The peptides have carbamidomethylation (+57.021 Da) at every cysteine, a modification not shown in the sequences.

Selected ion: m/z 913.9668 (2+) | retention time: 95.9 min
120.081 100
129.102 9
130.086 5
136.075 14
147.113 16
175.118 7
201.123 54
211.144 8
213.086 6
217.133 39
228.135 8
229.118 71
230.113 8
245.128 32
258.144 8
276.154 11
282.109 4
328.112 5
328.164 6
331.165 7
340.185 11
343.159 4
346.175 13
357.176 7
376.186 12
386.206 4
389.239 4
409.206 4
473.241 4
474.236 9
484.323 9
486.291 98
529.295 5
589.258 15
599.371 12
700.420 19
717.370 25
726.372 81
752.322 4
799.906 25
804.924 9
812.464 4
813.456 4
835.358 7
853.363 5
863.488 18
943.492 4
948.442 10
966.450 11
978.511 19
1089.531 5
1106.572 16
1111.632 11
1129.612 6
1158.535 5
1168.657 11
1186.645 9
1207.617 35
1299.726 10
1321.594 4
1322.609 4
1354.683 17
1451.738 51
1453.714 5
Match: DLFPFTQDYTLPLEK
P(correct): 99%
Formula: C87H127N17O26
Intensity explained: 82%
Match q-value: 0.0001
Measured neutral mass: 1825.919 Da
Ions assigned: [(147.113, "y1"), (276.154, "y2"), (389.239, "y3"), (486.291, "y4"), (599.371, "y5"), (700.420, "y6"), (863.488, "y7"), (978.511, "y8"), (1106.572, "y9"), (1207.617, "y10"), (1354.683, "y11"), (1451.738, "y12"), (726.372, "y12++"), (799.906, "y13++"), (229.118, "b2"), (376.186, "b3"), (473.241, "b4"), (129.102, "y1-H2O"), (130.086, "y1-NH3"), (258.144, "y2-H2O"), (717.370, "y12-H2O++"), (201.123, "a2"), (211.144, "internal-LP"), (217.133, "internal-FP-CO"), (230.113, "internal-TQ"), (245.128, "internal-FP"), (328.164, "internal-PFT-H2O"), (340.185, "internal-PLE"), (346.175, "internal-PFT"), (474.236, "internal-PFTQ"), (589.258, "internal-PFTQD"), (752.322, "internal-PFTQDY"), (120.081, "imm(F)"), (136.075, "imm(Y)")]

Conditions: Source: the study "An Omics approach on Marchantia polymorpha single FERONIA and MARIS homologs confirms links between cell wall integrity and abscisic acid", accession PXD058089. This sample is of Marchantia polymorpha origin. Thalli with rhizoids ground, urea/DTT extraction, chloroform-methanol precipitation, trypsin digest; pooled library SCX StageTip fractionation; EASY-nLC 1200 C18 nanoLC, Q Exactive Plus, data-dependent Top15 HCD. Recorded for this sample: run type: fraction series; material: thallus with rhizoids; pooled conditions: Tak-1, Tak-2, Mpfer-1, Mpmri-1; extract: strong cation exchange fractionation; fraction: SCX fraction 7. Proteins were proteolysed with trypsin. Recorded with HCD fragmentation (instrument: Q Exactive Plus).